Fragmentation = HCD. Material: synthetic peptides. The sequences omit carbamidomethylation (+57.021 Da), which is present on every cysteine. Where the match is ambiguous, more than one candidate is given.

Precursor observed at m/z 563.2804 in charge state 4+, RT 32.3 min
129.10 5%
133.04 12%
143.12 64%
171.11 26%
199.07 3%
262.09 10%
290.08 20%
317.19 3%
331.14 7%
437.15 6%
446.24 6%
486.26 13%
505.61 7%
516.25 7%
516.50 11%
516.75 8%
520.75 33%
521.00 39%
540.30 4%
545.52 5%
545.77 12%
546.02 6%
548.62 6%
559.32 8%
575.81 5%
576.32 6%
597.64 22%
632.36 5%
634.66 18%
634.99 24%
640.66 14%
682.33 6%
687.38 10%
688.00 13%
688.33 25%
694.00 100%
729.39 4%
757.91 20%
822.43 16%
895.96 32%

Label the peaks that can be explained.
[(317.19, "y3"), (446.24, "y4"), (559.32, "y5"), (687.38, "y6"), (540.30, "y9++"), (575.81, "y10++"), (632.36, "y11++"), (757.91, "y14++"), (505.61, "y14+++"), (822.43, "y15++"), (548.62, "y15+++"), (895.96, "y16++"), (597.64, "y16+++"), (640.66, "y17+++"), (694.00, "y18+++"), (520.75, "y18++++"), (545.52, "y19++++"), (171.11, "b2"), (331.14, "b3"), (143.12, "a2"), (262.09, "internal-CE-CO"), (290.08, "internal-CE"), (437.15, "internal-CEF"), (133.04, "Imm-C(cam)"), (521.00, "y18++++ M+1"), (545.77, "y19++++ M+1"), (546.02, "y19++++ M+2"), (576.32, "y10++ M+1")]

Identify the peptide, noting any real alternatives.
AVCEFEGGHLATYKQLEAAR (secure, 99%)